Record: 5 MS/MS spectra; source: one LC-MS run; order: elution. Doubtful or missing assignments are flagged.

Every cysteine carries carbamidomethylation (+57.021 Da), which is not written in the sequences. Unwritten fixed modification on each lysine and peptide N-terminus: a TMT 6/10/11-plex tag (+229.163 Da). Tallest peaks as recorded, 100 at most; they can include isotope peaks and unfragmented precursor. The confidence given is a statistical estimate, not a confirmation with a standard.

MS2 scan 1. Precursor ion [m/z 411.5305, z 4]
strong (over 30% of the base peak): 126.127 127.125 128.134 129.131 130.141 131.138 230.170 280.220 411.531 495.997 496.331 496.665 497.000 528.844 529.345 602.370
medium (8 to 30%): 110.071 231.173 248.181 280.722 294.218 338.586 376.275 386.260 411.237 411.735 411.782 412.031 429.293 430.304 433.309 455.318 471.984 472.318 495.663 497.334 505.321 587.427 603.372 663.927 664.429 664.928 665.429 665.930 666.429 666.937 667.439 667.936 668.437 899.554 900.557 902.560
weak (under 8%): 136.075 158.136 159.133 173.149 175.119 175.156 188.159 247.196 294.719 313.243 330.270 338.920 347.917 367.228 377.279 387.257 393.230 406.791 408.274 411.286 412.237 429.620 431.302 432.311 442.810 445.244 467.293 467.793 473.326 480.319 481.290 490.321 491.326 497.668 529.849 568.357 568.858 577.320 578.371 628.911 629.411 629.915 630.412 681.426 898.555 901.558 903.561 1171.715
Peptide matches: unknown

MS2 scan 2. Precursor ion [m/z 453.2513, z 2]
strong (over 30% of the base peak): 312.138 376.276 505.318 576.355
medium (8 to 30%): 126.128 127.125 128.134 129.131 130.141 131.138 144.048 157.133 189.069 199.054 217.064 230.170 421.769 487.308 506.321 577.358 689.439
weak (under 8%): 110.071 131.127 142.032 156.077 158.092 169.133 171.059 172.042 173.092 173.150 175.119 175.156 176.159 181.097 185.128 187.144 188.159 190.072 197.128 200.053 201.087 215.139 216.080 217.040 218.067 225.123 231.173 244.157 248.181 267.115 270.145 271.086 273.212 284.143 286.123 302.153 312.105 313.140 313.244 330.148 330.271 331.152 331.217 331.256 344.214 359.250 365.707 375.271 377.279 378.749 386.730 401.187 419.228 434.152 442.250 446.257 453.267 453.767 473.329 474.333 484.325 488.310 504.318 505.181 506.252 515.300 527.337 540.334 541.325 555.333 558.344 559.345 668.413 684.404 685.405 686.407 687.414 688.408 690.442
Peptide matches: none found

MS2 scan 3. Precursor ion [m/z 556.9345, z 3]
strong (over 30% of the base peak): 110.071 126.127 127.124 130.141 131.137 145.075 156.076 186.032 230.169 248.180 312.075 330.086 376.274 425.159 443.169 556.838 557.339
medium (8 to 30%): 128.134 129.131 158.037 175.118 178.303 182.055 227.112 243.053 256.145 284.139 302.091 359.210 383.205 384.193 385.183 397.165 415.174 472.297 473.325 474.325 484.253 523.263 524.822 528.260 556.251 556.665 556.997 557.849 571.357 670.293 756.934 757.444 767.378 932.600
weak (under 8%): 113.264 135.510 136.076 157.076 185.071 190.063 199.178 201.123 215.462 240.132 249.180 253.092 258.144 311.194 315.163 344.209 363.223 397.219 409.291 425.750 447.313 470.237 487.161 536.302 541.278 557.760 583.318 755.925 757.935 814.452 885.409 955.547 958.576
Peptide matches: unassigned

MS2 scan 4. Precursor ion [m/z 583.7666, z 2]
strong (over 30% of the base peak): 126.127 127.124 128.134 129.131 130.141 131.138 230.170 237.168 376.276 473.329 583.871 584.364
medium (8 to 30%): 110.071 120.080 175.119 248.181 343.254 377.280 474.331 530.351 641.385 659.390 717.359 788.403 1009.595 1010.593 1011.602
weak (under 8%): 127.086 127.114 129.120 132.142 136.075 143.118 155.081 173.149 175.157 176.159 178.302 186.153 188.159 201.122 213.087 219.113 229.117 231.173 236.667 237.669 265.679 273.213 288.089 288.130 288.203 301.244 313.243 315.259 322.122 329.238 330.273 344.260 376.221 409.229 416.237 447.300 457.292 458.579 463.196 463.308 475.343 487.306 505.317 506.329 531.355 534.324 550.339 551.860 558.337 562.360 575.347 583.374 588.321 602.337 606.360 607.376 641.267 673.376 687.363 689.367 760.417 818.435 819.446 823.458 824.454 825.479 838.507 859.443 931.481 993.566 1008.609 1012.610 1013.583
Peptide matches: no reliable match

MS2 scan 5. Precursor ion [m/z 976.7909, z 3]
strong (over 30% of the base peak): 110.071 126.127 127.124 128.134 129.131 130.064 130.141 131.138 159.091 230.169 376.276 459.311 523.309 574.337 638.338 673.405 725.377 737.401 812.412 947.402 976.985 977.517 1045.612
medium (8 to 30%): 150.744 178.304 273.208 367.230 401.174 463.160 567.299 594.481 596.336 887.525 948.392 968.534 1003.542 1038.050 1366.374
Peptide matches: unknown

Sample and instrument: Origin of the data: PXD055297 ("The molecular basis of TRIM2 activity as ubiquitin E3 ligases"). Species listed for the study: Homo sapiens and Mus musculus. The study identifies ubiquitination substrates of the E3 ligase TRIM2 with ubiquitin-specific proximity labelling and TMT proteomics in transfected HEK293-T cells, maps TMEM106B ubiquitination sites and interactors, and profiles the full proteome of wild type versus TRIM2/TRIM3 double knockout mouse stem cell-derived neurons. Lysis, reduction/alkylation, SP3 trypsin digestion, TMT isobaric labelling, pooling, offline high pH reversed-phase fractionation; nanoLC C18 with DDA on Orbitrap Fusion Lumos, positive mode. Sample conditions: method: TMT isobaric labelling, high pH reversed-phase fractionation, nanoLC-MS/MS DDA; fraction: fraction 7. The digest was prepared with trypsin. These are HCD spectra.